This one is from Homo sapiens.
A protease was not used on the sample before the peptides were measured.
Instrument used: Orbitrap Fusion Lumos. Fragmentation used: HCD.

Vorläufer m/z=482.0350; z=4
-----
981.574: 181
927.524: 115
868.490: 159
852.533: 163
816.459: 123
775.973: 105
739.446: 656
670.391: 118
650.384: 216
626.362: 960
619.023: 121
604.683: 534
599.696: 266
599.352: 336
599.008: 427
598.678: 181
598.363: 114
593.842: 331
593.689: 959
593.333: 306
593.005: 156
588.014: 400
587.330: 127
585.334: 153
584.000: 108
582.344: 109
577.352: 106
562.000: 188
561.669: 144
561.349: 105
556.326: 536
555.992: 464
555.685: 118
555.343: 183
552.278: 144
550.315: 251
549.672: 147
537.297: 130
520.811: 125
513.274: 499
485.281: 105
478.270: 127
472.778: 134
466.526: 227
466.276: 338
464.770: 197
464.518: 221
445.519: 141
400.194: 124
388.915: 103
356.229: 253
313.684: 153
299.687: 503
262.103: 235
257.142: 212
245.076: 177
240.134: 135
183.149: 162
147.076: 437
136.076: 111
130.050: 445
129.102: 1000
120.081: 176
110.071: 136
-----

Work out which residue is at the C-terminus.
Glutamine, symbol Q.

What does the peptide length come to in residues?
Its length is 16 residues.

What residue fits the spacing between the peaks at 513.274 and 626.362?
The gap is 113.088, which matches leucine or isoleucine (L/I), residue mass 113.084.

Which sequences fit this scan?
  IQRDILLEKKKVAQDQ (high)

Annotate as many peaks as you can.
y1 147.076
y2 262.103
y7 816.459
y8^2 472.778
y9^2 537.297
y10^2 593.842
y11^2 650.384
y14^3 562.000
y15^3 604.683
b4 513.274
b4^2 257.142
b5 626.362
b5^2 313.684
b6 739.446
b7 852.533
b8 981.574
b9^2 555.343
b15^3 593.689
y1-NH3 130.050
y2-NH3 245.076
y8-NH3 927.524
y10-NH3^2 585.334
a4 485.281
a5 598.363
int(QRD) 400.194